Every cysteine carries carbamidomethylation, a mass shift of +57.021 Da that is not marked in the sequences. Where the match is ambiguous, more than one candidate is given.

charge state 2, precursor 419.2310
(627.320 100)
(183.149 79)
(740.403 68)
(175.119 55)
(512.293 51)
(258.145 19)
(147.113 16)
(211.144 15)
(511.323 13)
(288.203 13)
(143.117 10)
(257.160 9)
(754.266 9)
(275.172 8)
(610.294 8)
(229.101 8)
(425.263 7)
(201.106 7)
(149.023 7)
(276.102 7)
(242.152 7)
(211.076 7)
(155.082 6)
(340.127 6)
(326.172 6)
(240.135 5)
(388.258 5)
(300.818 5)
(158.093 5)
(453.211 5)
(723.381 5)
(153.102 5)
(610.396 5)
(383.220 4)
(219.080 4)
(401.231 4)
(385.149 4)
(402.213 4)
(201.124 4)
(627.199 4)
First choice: PLDSHLR (confidence 0.99)
Monoisotopic mass: 836.4505 Da
Precursor mass error: -3.6 ppm
Backbone bonds with an ion: 6 of 6
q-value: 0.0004
Stretches of unproven order: none
Peaks accounted for: {"627.320": "y5", "183.149": "a2", "740.403": "y6", "175.119": "y1", "512.293": "y4", "211.144": "b2", "288.203": "y2", "610.294": "y5-NH3", "425.263": "y3", "340.127": "internal DSH", "326.172": "b3", "158.093": "y1-NH3", "453.211": "internal LDSH", "723.381": "y6-NH3"}

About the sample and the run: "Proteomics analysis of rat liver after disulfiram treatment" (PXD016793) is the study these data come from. The sample under study is from Rattus norvegicus. The sample: strain: Sprague-Dawley; material: liver; treatment: none (standard diet alone); dose: 0 mg/kg body weight; medium: standard diet; time: 12 weeks. Enzyme: trypsin. Recorded with HCD fragmentation (instrument: Q Exactive).